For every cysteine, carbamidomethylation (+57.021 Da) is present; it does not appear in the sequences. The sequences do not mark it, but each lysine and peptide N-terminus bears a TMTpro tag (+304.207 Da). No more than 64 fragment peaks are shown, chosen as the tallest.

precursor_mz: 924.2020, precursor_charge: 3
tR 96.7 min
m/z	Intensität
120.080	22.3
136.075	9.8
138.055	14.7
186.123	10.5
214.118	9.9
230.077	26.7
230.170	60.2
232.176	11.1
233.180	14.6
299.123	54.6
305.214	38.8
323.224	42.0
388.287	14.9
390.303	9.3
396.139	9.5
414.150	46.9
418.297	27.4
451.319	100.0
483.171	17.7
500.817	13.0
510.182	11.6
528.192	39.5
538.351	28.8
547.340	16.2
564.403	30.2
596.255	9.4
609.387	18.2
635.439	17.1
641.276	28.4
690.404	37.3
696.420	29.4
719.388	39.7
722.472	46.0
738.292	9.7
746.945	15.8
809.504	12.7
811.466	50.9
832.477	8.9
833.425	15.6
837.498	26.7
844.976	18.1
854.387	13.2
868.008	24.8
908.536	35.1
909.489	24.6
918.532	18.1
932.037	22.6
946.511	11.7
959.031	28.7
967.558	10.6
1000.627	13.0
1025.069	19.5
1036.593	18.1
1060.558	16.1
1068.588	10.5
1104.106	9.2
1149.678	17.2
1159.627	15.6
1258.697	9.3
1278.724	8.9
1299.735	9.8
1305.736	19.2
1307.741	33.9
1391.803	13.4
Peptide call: LEGDLKDLELQADSAIK, probability 0.99
Modifications: only the fixed ones
Precursor error: -3.7 ppm
Intensity explained: 46%
Backbone bonds with an ion: 14 of 16
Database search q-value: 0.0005
Source protein: Myosin-11 (MYH11, P35749)
Location: 1622-1638
Taxon: Homo sapiens
Observed mass: 2769.584 Da
Stretches of unproven order: G3-D4, K6-D7
Interpreted peaks: 451.319 is y1 | 564.403 is y2 | 635.439 is y3 | 722.472 is y4 | 837.498 is y5 | 908.536 is y6 | 1036.593 is y7 | 1149.678 is y8 | 1278.724 is y9 | 1391.803 is y10 | 418.297 is b1 | 547.340 is b2 | 719.388 is b4 | 832.477 is b5 | 690.404 is b7++ | 746.945 is b8++ | 811.466 is b9++ | 868.008 is b10++ | 932.037 is b11++ | 967.558 is b12++ | 1025.069 is b13++ | 1068.588 is b14++ | 1104.106 is b15++ | 390.303 is a1 | 918.532 is precursor-NH3+++ | 305.214 is intact tag
Looks chimeric with: LGEDNINVVEGNEQFISASK (3+, m/z 924.49): 538.351 is y2 | 609.387 is y3 | 696.420 is y4 | 809.504 is y5 | 833.425 is b5 | 946.511 is b6 | 1060.558 is b7 | 1159.627 is b8 | 1258.697 is b9

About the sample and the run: Species of origin: Homo sapiens. The peptides result from digestion with trypsin. Note that the data were acquired on Orbitrap Exploris 480 with HCD fragmentation.